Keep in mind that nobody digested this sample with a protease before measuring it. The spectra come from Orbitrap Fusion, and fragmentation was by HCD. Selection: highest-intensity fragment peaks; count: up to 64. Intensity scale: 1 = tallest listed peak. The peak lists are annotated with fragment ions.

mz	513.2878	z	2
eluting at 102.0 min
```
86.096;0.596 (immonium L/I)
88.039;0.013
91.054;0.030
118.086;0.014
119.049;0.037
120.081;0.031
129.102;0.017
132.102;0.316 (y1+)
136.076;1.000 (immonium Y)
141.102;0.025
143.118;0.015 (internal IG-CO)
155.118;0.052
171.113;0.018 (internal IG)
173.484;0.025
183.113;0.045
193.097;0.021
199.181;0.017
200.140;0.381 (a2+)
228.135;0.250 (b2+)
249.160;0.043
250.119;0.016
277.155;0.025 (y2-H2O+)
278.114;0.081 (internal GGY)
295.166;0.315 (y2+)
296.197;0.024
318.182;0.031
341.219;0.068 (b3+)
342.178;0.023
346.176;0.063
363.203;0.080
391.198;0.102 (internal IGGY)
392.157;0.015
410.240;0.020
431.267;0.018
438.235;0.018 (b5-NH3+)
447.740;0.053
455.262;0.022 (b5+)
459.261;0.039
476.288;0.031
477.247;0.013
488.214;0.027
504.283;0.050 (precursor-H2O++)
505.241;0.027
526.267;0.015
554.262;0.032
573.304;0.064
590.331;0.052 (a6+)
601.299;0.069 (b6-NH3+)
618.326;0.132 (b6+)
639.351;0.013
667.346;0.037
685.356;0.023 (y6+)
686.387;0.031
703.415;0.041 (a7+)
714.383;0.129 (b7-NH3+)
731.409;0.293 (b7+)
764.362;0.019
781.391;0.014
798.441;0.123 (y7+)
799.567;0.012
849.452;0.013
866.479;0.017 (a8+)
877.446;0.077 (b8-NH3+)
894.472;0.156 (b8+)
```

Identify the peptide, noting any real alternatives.
1. NIIGGYIYL, 99%

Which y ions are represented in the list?
y1, y2, y6 and y7.

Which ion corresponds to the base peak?
m/z 136.076 is assigned as immonium Y, that is, the immonium ion of tyrosine.

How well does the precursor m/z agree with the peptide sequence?
Calc. m/z 513.2869, error +1.7 ppm.